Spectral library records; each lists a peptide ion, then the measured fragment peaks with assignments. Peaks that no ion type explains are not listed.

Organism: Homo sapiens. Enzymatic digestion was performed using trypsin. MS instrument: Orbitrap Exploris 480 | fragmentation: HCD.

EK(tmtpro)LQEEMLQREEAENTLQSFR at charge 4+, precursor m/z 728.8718
BEGIN PEAKS
120.081 177 <immonium F>;
175.119 466 <y1>;
242.150 135 <internal LQ>;
305.214 494 <whole tag>;
409.219 165 <y3>;
537.277 321 <y4>;
544.340 425 <b2-18>;
562.351 999 <b2>;
650.360 227 <y5>;
657.425 179 <b3-18>;
675.435 360 <b3>;
804.393 140 <y13^2+>;
860.930 284 <y14^2+>;
865.449 242 <y7>;
926.453 436 <y15^2+>;
981.968 152 <y16-18^2+>;
990.975 676 <y16^2+>;
1046.492 202 <y17-18^2+>;
1055.495 743 <y17^2+>;
1065.529 125 <y9>;
1111.016 256 <y18-17^2+>;
1119.528 265 <y18^2+>
END PEAKS
Confidence: 99%